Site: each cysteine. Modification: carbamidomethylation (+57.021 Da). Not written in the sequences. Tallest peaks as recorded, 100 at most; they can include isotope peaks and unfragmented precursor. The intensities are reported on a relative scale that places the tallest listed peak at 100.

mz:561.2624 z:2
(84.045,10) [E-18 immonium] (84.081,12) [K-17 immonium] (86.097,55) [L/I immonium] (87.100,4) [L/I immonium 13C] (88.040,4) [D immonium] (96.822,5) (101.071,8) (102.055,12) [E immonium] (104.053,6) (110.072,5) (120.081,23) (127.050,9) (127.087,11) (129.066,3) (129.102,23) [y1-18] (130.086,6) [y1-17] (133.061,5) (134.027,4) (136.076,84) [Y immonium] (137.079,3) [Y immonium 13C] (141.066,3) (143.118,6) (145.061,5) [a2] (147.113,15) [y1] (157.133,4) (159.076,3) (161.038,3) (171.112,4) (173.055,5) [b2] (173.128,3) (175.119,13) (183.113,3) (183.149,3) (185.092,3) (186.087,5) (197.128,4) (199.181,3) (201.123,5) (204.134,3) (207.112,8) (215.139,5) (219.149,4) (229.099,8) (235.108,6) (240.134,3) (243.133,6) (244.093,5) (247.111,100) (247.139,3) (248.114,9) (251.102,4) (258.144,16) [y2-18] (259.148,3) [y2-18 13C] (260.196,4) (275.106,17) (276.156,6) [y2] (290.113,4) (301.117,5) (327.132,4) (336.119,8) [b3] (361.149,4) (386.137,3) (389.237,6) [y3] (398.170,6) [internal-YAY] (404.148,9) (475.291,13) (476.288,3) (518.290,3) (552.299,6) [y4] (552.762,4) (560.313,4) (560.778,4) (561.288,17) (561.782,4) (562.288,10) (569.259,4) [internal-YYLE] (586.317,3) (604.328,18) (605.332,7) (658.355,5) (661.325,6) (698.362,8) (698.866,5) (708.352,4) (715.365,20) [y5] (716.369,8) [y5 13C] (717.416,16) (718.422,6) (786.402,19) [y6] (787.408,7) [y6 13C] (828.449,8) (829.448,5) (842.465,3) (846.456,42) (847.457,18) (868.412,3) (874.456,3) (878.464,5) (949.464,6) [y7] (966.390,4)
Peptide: GDYAYYLEK - 0.99
Calculated mass: 1120.5077 Da | Mass error: +2.3 ppm | Matched intensity: 37% | Backbone bonds with an ion: 7 of 8 | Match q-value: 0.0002 | Order not fixed by the main ion series: G1-D2

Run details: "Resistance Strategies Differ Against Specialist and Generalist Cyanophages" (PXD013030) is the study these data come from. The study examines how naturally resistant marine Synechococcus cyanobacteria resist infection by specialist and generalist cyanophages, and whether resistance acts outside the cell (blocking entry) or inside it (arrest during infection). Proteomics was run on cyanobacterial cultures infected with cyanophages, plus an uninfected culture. Peptides were produced with trypsin as the protease. The instrument was Q Exactive, and the fragmentation method was HCD.